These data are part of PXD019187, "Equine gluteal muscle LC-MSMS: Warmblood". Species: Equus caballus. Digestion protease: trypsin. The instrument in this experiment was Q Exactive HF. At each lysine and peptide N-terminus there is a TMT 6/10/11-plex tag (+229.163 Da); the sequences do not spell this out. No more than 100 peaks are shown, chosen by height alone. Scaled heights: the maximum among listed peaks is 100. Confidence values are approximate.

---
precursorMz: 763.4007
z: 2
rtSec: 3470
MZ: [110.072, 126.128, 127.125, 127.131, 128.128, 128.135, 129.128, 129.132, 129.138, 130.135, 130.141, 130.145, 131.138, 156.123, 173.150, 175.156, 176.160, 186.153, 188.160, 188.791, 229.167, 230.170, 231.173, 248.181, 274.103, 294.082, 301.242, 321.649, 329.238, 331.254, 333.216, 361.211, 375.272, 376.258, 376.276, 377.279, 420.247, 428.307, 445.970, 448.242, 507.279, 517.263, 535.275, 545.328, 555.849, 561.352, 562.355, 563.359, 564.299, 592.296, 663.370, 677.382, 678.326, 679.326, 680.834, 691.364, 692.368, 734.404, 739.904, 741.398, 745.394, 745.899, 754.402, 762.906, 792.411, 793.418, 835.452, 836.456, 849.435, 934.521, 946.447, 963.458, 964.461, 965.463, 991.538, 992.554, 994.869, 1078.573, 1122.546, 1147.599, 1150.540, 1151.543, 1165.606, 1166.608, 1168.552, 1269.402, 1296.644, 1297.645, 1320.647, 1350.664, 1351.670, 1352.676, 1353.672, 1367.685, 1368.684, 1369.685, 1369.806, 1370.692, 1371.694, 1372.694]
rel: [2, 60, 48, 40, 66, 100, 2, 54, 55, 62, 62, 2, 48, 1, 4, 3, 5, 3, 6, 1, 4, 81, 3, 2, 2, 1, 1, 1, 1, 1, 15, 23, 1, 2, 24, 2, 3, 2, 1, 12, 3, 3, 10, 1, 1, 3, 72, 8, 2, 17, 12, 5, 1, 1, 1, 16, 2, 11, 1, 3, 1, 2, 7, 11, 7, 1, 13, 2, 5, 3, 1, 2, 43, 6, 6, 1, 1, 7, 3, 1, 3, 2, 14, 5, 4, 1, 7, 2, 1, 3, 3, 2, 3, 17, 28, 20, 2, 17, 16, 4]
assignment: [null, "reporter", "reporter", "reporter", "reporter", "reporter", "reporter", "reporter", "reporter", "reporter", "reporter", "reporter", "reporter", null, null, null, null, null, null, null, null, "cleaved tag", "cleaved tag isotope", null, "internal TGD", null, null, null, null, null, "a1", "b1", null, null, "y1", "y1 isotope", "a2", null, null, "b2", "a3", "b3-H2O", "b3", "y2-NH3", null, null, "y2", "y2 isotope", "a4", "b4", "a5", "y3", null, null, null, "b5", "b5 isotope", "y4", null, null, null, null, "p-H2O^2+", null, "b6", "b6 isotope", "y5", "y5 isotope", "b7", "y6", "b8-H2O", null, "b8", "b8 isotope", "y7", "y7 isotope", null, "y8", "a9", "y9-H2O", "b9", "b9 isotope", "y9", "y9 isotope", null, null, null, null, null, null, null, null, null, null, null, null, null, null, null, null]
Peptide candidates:
1. MSSGVTGDWK, 99%
Molecular formula: C61[13C]8H110N14[15N]2O20S
Monoisotopic mass: 1524.8012 Da
Share of listed intensity explained: 84%
Backbone bonds with an ion: 9 of 9
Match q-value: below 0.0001
Measured neutral mass: 1524.787 Da